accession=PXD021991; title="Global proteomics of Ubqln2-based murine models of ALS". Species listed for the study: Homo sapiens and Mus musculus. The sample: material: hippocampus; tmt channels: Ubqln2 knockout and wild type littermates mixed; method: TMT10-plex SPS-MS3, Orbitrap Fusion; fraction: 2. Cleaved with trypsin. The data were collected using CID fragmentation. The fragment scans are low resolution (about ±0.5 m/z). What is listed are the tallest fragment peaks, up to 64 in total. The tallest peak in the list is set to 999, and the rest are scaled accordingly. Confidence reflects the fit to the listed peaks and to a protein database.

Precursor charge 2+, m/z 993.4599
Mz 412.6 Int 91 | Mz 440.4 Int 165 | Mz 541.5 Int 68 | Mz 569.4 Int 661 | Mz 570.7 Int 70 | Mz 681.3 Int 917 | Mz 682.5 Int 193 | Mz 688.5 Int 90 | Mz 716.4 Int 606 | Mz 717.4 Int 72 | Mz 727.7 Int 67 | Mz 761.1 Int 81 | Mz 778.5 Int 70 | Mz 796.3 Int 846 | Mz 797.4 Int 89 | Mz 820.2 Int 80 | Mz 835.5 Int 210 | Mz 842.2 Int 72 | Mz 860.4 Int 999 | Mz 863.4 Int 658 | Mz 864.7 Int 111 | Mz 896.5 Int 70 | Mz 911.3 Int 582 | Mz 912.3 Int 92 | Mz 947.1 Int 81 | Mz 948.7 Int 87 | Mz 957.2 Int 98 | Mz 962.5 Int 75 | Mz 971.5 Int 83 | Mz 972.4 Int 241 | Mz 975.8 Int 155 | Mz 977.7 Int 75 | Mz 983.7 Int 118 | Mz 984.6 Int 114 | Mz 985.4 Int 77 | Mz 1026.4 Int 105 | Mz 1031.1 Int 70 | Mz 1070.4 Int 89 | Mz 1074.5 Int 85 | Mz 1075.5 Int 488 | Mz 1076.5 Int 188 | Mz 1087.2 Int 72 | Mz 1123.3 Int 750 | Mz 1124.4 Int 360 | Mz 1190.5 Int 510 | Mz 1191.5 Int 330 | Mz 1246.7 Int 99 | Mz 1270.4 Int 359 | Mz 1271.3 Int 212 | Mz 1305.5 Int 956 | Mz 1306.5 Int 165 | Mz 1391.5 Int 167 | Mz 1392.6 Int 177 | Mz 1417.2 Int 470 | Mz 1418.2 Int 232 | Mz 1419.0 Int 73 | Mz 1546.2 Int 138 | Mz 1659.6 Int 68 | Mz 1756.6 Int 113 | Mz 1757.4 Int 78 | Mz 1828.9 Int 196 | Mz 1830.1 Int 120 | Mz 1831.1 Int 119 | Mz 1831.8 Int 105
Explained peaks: 681.3 [y6]; 796.3 [y7]; 911.3 [y8]; 1026.4 [y9]; 1123.3 [y10]; 1270.4 [y11]; 1417.2 [y12]; 1659.6 [y14]; 440.4 [b2]; 569.4 [b3]; 716.4 [b4]; 863.4 [b5]; 1075.5 [b7]; 1190.5 [b8]; 1305.5 [b9]; 778.5 [y7-H2O]; 541.5 [a3]; 688.5 [a4]; 835.5 [a5]; 682.5 [y6+i]; 717.4 [b4+i]; 797.4 [y7+i]; 912.3 [y8+i]; 1076.5 [b7+i]; 1124.4 [y10+i]; 1191.5 [b8+i]; 1271.3 [y11+i]; 1306.5 [b9+i]; 1418.2 [y12+i]
Candidate sequences: {"(tmt)-PLEFFPDDDC(cam)TSSAR": "confident"}
Modified residues: a TMT 6/10/11-plex tag on the N-terminus and carbamidomethylation on C10
Formula: C83[13C]4H129N20[15N]O30S
Mass error: +0.7 ppm
Intensity explained: 70%
Bonds covered: 9 of 14
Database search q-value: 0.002
Measured neutral mass: 1984.905 Da
Order not fixed by the main ion series: C10-R15